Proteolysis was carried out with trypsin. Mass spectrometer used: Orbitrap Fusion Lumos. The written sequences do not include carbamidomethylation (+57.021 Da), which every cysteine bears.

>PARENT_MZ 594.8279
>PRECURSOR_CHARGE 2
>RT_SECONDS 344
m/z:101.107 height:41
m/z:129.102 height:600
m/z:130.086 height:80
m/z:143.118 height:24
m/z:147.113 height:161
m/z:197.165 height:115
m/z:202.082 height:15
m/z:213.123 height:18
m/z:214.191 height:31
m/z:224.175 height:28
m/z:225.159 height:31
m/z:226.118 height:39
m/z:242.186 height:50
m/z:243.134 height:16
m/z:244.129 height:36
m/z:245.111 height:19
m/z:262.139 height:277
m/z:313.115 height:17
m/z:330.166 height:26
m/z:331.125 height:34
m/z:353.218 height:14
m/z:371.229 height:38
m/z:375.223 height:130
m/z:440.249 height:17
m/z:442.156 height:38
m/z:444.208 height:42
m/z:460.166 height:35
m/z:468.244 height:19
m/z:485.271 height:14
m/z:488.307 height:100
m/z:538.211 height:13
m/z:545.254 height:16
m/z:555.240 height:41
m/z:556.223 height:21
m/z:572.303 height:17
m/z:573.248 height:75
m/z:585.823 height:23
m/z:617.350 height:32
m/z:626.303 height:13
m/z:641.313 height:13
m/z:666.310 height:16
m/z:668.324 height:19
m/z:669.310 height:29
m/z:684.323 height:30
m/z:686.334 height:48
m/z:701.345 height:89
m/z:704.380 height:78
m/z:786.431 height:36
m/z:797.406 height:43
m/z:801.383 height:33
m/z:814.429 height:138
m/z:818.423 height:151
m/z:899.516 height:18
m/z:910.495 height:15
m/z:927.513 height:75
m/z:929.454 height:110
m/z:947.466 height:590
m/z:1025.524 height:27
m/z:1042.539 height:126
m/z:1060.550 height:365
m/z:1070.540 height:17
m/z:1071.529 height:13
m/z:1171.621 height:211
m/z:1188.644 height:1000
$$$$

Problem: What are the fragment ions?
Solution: 147.113 (y1 +K), 262.139 (y2 +D), 375.223 (y3 +L), 488.307 (y4 +L), 617.350 (y5 +E), 704.380 (y6 +S), 818.423 (y7 +N), 947.466 (y8 +E), 1060.550 (y9 +I), 242.186 (b2 +KI), 371.229 (b3 +E), 485.271 (b4 +N), 572.303 (b5 +S), 701.345 (b6 +E), 814.429 (b7 +L), 927.513 (b8 +L), 1042.539 (b9 +D), 129.102 (y1-H2O), 130.086 (y1-NH3), 244.129 (y2-H2O), 245.111 (y2-NH3), 929.454 (y8-H2O), 224.175 (b2-H2O), 225.159 (b2-NH3), 353.218 (b3-H2O), 468.244 (b4-NH3), 684.323 (b6-NH3), 797.406 (b7-NH3), 910.495 (b8-NH3), 101.107 (a1), 214.191 (a2), 786.431 (a7), 899.516 (a8), 585.823 (prec-H2O++), 1188.644 (prec), 202.082 (int. NS), 243.134 (int. IE), 313.115 (int. ENS-H2O), 330.166 (int. SEL), 331.125 (int. ENS), 444.208 (int. IENS), 460.166 (int. ENSE)

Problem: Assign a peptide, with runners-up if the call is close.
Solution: {"KIENSELLDK": 0.99}

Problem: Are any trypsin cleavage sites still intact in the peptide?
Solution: 1 left uncut: after K1.

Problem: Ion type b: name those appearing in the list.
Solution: b2, b3, b4, b5, b6, b7, b8 and b9.

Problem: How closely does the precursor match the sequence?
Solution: The deviation from the calculated m/z of 594.8272 is +1.2 ppm.

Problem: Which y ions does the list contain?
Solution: y1, y2, y3, y4, y5, y6, y7, y8 and y9.